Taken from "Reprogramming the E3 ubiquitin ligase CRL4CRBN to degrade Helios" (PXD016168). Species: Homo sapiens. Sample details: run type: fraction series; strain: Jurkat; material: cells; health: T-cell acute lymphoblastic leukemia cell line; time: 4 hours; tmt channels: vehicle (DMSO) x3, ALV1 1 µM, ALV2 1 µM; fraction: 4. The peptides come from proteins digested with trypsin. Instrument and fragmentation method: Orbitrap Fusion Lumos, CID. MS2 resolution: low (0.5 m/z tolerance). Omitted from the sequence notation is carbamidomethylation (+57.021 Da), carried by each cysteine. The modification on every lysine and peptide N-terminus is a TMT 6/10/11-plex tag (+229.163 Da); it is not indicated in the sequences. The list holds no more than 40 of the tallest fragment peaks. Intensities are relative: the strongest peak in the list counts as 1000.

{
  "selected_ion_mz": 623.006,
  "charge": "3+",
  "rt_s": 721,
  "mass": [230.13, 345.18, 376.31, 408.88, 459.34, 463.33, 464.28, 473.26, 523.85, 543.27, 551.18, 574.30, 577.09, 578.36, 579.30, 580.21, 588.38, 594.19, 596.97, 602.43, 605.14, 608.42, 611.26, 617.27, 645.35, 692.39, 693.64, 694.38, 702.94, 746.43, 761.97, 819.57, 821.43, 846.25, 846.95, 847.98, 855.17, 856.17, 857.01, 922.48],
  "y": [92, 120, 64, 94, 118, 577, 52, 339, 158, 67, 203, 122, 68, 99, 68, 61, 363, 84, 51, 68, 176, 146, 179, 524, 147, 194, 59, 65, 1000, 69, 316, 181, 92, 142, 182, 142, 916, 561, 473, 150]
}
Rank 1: DKNETENDSK [0.99]
Molecular formula: C69[13C]12H134N17[15N]3O29
Calculated mass: 1865.9939 Da
Share of listed intensity explained: 52%
Backbone bonds with an ion: 8 of 9
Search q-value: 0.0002
Organism: Homo sapiens
Marked peaks:
b1+ 345.18
y1+ 376.31
b3++ 408.88
y2+ 463.33
y2+ iso1 464.28
b4++ 473.26
b5++ 523.85
y8-H2O++ 574.30
y3+ 578.36
b6++ 588.38
prec-H2O+++ 617.27
b7++ 645.35
y4+ 692.39
b8++ 702.94
b9++ 746.43
y9++ 761.97
y5+ 821.43
y6+ 922.48